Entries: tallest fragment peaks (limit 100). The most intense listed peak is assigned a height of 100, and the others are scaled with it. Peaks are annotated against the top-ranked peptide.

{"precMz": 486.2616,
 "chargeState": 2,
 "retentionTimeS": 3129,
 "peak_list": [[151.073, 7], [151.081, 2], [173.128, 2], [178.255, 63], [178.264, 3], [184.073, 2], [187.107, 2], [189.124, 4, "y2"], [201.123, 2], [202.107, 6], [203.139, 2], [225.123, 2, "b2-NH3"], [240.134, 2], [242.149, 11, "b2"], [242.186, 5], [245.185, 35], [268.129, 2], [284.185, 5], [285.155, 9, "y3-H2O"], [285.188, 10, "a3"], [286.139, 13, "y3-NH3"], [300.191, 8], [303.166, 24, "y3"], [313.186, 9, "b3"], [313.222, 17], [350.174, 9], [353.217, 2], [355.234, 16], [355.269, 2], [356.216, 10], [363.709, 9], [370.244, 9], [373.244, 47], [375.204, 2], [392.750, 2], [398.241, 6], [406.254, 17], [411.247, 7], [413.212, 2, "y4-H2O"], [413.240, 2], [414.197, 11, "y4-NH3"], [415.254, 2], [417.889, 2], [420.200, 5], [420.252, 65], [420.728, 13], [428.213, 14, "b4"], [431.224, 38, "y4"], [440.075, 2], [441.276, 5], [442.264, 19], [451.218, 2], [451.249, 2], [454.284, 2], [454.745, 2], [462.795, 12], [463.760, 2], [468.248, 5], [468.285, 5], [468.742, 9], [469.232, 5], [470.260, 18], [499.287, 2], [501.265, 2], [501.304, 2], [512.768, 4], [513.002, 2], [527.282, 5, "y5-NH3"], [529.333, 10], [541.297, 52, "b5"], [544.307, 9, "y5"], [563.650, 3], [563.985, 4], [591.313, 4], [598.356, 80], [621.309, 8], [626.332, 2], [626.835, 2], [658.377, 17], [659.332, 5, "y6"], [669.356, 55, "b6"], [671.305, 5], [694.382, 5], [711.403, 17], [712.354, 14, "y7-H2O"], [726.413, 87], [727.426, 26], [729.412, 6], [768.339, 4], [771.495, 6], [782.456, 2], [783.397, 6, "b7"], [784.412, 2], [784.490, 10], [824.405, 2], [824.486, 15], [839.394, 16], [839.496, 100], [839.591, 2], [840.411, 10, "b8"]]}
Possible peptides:
  LQADLQNGL [99%]
Mods: none
Molecular formula: C41H70N12O15
Calculated monoisotopic mass: 970.5084 Da
Precursor error: +0.3 ppm
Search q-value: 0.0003
From protein: Calcium-transporting ATPase type 2C member 1 (ATP2C1, P98194)
Protein positions: 38-46
Stretches of unproven order: L1-Q2
Probable co-eluting peptide: KLAEGVQLL (2+, m/z 485.80): 242.186 -> b2, 245.185 -> y2, 313.222 -> b3, 373.244 -> y3, 442.264 -> b4, 499.287 -> b5, 529.333 -> y5, 598.356 -> b6, 658.377 -> y6, 726.413 -> b7, 729.412 -> y7, 839.496 -> b8

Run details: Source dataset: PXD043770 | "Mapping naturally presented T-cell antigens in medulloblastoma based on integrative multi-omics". The biological material was derived from Homo sapiens. Conditions of this sample: material: brain tumor tissue; clinical group: medulloblastoma; extract: HLA class I immunoprecipitation (W6/32). Enzyme field: none; sample not digested. These are CID spectra acquired on Orbitrap Fusion Lumos.